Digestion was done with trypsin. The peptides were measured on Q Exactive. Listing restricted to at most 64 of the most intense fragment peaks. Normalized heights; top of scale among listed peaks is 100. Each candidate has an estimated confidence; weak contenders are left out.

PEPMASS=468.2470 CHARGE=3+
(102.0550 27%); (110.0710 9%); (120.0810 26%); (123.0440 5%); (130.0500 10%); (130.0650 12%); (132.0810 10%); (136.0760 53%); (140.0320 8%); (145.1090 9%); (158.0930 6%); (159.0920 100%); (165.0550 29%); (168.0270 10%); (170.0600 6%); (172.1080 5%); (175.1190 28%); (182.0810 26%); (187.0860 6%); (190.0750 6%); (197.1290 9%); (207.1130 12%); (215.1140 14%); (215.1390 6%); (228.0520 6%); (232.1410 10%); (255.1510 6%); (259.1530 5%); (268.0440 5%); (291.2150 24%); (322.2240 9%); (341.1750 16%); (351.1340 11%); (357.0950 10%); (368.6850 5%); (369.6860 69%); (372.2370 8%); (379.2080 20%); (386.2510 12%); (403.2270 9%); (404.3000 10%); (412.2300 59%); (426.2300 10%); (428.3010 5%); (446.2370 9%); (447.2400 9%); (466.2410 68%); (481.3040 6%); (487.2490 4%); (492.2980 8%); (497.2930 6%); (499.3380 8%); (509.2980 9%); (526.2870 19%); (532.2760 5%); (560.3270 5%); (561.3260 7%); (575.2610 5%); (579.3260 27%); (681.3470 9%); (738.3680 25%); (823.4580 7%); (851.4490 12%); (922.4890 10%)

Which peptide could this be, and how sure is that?
[iTRAQ4plex]-NLHGDGIALWY [probable]; or [iTRAQ4plex]-NLHGDGLAIWY [unlikely]
The sequence fits with Ile and with Leu.

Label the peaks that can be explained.
W immonium	159.0920
b6++	369.6860
Y immonium	136.0760
y1	182.0810
b6	738.3680
b5++	341.1750
b7	851.4490
b7++	426.2300
b8	922.4890
b5	681.3470
b3	509.2980
intact tag	145.1090
H immonium	110.0710
b2	372.2370
a7	823.4580
a3	481.3040
b3++	255.1510
b1	259.1530

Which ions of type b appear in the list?
b1, b2, b3, b5, b6, b7 and b8.

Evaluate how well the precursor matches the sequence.
Calculation gives m/z 468.2460, hence an error of +2.1 ppm.